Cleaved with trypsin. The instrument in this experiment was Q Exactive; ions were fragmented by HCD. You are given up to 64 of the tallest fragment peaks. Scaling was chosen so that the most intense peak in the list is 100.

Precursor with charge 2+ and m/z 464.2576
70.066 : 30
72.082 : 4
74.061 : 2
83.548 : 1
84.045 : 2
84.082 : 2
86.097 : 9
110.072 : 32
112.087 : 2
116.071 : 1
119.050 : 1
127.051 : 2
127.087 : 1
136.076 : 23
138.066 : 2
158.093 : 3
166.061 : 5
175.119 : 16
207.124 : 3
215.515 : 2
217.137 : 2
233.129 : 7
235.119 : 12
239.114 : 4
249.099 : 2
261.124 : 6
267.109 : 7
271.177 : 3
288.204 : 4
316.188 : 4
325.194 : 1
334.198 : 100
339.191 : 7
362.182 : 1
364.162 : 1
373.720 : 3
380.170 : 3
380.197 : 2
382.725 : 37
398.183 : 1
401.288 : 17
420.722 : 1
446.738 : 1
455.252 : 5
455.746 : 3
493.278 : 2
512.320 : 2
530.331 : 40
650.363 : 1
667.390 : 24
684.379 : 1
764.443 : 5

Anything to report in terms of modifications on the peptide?
No reportable modification.

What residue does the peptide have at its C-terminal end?
Arginine, symbol R.

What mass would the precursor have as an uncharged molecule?
926.501 Da, where the mass equals 2 times (m/z − 1.00728).

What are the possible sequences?
YPHEILR (confidence 99%)

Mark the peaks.
- y1, 175.119
- y2, 288.204
- y3, 401.288
- y4, 530.331
- y5, 667.390
- y5^2, 334.198
- y6, 764.443
- y6^2, 382.725
- b2, 261.124
- b3, 398.183
- y1-NH3, 158.093
- y2-NH3, 271.177
- y4-H2O, 512.320
- y5-NH3, 650.363
- y5-H2O^2, 325.194
- y6-H2O^2, 373.720
- b3-H2O, 380.170
- a2, 233.129
- prec-H2O^2, 455.252
- prec-NH3^2, 455.746
- internal PH-CO, 207.124
- internal PH, 235.119
- internal HE-CO, 239.114
- internal HE-H2O, 249.099
- internal HE, 267.109
- internal HEI-H2O, 362.182
- internal PHE, 364.162
- internal HEI, 380.197
- internal HEIL, 493.278
- immonium P, 70.066
- immonium E-H2O, 84.045
- immonium L/I, 86.097
- immonium H, 110.072
- immonium R-NH3, 112.087
- immonium Y, 136.076

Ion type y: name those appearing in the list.
y1, y2, y3, y4, y5 and y6.

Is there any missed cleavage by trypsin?
Missed cleavages: none.

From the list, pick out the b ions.
b2 and b3.

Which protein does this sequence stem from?
Large ribosomal subunit protein uL16 (rpl10e, Q6LXR0), residues 89 to 95.